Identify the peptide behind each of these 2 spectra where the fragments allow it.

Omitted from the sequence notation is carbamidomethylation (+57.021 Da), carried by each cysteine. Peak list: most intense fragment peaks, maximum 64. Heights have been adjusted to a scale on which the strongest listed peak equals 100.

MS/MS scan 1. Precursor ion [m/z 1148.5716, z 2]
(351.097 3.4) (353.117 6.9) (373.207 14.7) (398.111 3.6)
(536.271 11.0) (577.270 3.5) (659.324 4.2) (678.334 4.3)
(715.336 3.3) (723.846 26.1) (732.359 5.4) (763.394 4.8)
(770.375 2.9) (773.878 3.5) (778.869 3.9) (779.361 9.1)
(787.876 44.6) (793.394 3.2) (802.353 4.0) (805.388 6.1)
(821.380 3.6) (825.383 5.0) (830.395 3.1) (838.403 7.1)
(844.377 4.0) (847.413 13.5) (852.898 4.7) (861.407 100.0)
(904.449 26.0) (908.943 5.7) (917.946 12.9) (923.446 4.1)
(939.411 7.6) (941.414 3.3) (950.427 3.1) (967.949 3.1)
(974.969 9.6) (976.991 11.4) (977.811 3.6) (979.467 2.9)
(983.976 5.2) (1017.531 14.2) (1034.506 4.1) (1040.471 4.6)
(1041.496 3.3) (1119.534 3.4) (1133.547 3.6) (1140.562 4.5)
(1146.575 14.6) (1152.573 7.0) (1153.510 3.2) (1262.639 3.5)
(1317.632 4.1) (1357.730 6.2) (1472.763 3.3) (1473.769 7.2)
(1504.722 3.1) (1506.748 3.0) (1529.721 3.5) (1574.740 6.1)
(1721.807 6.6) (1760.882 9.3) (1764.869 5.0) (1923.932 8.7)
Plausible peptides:
1. VIM[Oxidation]ATYEDPLLGDVQVYPEK (90%)
Modifications: oxidation on M3 | Molecular formula: C104H162N22O34S | Mass error: -2.5 ppm | Matched intensity: 14% | Bond coverage: 7 of 19 | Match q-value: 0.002 | Protein's organism: Arabidopsis thaliana | Precursor neutral mass: 2295.129 Da | Order taken from the database: V1-T5, Y6-E7, P9-L11, G12-V14, Q15-V16, P18-K20
What each peak is:
* 373.207 = y3
* 536.271 = y4
* 763.394 = y6
* 1034.506 = y9
* 1357.730 = y12
* 1472.763 = y13
* 1764.869 = y15
* 939.411 = b8
* 1262.639 = b11
* 1760.882 = b16
* 1923.932 = b17

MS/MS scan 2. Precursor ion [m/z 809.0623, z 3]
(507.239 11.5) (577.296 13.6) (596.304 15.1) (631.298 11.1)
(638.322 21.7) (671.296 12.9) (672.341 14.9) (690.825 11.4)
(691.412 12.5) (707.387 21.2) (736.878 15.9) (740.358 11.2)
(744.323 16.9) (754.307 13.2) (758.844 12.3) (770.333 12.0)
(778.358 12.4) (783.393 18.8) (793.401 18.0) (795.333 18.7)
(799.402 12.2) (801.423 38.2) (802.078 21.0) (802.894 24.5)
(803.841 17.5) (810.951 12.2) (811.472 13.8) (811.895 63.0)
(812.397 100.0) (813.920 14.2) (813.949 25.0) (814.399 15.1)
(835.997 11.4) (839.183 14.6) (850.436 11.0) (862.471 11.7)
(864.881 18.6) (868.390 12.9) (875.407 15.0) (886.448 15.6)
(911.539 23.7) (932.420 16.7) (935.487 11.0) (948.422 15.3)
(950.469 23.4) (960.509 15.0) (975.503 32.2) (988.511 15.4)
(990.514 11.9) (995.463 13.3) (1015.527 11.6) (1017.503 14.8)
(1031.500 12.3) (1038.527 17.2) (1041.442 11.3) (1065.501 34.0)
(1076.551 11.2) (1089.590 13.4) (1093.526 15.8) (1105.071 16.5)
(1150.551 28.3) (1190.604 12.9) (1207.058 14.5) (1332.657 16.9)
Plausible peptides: no peptide assigned
Precursor neutral mass: 2424.165 Da

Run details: Sample organism: Arabidopsis thaliana. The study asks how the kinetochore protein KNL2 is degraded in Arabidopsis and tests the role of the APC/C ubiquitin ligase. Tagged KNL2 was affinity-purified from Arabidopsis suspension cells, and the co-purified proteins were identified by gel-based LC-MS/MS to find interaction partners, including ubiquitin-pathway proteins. The sample: extract: IgG bead affinity purification, in-gel tryptic digest. Digestion enzyme: trypsin. The instrument used was maXis.